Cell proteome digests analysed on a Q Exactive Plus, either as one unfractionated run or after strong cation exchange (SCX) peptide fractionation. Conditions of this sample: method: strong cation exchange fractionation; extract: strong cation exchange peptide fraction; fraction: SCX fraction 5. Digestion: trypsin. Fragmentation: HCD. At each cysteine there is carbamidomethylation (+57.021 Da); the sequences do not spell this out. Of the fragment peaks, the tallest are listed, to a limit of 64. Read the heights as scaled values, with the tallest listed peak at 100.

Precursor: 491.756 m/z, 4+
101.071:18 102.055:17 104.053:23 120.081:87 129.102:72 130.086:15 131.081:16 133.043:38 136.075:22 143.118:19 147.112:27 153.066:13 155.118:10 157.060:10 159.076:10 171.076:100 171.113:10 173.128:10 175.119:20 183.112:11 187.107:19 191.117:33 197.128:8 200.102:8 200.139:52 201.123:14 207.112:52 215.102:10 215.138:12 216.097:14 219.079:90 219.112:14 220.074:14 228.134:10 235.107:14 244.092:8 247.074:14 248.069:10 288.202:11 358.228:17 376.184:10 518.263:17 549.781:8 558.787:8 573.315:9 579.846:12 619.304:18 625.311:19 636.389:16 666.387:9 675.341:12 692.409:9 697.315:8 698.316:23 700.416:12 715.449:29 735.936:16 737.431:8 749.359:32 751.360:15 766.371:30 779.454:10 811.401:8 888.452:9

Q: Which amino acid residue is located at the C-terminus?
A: Lysine, written K.

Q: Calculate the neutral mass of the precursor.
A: 1962.995 Da, which is the difference m/z − 1.00728 multiplied by 4.

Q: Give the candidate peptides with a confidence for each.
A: {"DMCSAQLSVKEPPKFVK": 0.99}

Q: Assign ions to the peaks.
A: {"147.112": "y(1) +K", "197.128": "y(3) 2+ +FV", "715.449": "y(6) +PPK", "358.228": "y(6) 2+", "579.846": "y(10) 2+", "636.389": "y(11) 2+ +L", "700.416": "y(12) 2+ +Q", "735.936": "y(13) 2+ +A", "779.454": "y(14) 2+ +S", "573.315": "y(15) 3+ +C", "247.074": "b(2) +DM", "129.102": "y(1)-H2O", "130.086": "y(1)-NH3", "219.079": "a(2)", "101.071": "imm. Q", "102.055": "imm. E", "104.053": "imm. M", "120.081": "imm. F", "133.043": "imm. C(cam)"}

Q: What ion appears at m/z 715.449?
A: The signal at m/z 715.449 corresponds to y(6), namely the last 6 residues (PPKFVK), charge 1+.